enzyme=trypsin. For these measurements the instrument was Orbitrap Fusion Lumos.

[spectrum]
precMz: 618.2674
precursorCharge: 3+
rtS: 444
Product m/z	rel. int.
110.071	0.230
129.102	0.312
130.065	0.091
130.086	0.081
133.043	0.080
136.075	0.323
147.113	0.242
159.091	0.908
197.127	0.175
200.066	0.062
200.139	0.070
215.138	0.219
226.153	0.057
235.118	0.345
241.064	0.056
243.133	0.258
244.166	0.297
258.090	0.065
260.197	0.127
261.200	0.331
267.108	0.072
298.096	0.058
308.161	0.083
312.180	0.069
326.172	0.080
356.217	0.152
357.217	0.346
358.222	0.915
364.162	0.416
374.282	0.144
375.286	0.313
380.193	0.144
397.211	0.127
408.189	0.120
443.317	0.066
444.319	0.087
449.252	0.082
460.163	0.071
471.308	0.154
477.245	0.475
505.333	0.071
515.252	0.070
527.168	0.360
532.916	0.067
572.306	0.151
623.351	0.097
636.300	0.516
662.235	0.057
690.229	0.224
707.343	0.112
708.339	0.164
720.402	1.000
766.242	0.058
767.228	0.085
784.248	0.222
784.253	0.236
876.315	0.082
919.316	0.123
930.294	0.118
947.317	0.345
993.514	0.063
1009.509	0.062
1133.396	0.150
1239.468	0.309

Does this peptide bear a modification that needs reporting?
Yes. On the peptide: carbamidomethylation on C1 and carbamidomethylation on C4.

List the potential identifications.
C[+57.0215]PHC[+57.0215]NDYWPHEIPK, probability 99%

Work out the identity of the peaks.
110.071	imm(H)
129.102	y1-H2O
130.086	y1-NH3
133.043	a1
136.075	imm(Y)
147.113	y1
159.091	imm(W)
226.153	y2-H2O
244.166	y2
258.090	b2
312.180	y5++
364.162	internal PHE
380.193	internal HEI
477.245	internal PHEI
527.168	internal HC[+57.0215]ND
623.351	y5
720.402	y6
766.242	b6-H2O
767.228	b6-NH3
784.248	b6
919.316	a7
930.294	b7-NH3
947.317	b7
1133.396	b8

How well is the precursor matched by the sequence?
Computed m/z 618.2680, giving -0.9 ppm error.

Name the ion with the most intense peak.
The ion y6 gives the peak at m/z 720.402; it corresponds to the last 6 residues (PHEIPK), charge 1+.